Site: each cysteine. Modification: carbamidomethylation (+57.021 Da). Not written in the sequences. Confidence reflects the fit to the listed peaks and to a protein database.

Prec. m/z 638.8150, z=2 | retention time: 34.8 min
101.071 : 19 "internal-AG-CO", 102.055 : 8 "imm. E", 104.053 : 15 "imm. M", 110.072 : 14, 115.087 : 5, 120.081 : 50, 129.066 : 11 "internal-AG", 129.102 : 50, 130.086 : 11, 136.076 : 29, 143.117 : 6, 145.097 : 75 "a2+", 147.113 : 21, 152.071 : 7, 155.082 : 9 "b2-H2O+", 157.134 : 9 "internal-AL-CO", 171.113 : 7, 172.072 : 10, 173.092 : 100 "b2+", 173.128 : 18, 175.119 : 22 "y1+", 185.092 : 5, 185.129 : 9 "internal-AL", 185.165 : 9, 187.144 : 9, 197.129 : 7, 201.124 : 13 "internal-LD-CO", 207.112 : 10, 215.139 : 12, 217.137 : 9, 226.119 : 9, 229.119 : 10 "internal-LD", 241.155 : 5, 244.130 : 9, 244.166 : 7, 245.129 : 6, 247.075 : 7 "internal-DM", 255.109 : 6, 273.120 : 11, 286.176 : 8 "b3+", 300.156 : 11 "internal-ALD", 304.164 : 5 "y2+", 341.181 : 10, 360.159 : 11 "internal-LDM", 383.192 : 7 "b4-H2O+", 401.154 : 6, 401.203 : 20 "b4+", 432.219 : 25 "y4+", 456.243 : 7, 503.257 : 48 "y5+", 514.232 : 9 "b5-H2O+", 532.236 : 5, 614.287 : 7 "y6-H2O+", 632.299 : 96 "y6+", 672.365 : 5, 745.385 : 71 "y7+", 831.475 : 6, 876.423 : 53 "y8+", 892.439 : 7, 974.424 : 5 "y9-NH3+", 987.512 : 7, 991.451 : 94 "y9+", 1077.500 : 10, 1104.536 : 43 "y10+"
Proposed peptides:
* TALDMIEAGAER	confident, 99%
Chemical formula: C52H89N15O20S
Calculated monoisotopic mass: 1275.6129 Da
Error: +2.0 ppm
Explained intensity: 67%
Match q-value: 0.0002
Order not fixed by the main ion series: T1-A2, G9-A10

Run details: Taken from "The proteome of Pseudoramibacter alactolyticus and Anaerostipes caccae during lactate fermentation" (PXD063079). The study covers Anaerostipes caccae and Pseudoramibacter alactolyticus. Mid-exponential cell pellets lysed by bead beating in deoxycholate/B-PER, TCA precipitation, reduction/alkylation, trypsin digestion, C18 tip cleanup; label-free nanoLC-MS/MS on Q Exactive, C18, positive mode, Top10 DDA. Experimental condition: material: cells; time: mid-exponential phase. Enzyme: trypsin. The instrument in this experiment was Q Exactive; ions were fragmented by HCD.